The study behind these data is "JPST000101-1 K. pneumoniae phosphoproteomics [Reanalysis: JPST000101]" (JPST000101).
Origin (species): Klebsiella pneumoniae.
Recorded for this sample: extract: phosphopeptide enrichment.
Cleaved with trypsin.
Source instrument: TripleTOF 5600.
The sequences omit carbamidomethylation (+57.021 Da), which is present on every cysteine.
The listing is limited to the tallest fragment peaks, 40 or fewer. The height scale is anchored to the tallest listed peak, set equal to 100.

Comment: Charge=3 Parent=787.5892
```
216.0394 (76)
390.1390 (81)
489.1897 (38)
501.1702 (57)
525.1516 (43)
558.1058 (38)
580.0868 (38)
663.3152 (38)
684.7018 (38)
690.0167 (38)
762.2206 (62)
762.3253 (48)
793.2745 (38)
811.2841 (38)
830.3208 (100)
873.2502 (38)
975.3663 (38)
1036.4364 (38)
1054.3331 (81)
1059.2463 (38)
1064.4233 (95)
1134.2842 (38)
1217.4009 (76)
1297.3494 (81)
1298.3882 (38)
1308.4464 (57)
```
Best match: ASNKY[+79.9663]GEYAY[+79.9663]YEY[+79.9663]EY[+79.9663]K (prob. 0.55) or AS[+79.9663]NKYGEYAY[+79.9663]YEY[+79.9663]EY[+79.9663]K (prob. 0.15) or ASNKY[+79.9663]GEYAYY[+79.9663]EY[+79.9663]EY[+79.9663]K (prob. 0.05) or other (prob. 0.25)
Precursor neutral mass: 2359.746 Da
Ions assigned, taking the likeliest candidate:
```
216.0394 (76) (unknown)
390.1390 (81) (y2)
489.1897 (38) (unknown)
501.1702 (57) (y3-H2O)
525.1516 (43) (unknown)
558.1058 (38) (unknown)
580.0868 (38) (unknown)
663.3152 (38) (unknown)
684.7018 (38) (y8^2)
690.0167 (38) (unknown)
762.2206 (62) (y4)
762.3253 (48) (unknown)
793.2745 (38) (unknown)
811.2841 (38) (unknown)
830.3208 (100) (b7)
873.2502 (38) (y5-H2O)
975.3663 (38) (b8-H2O)
1036.4364 (38) (unknown)
1054.3331 (81) (y6)
1059.2463 (38) (unknown)
1064.4233 (95) (b9)
1134.2842 (38) (unknown)
1217.4009 (76) (unknown)
1297.3494 (81) (y7)
1298.3882 (38) (unknown)
1308.4464 (57) (unknown)
```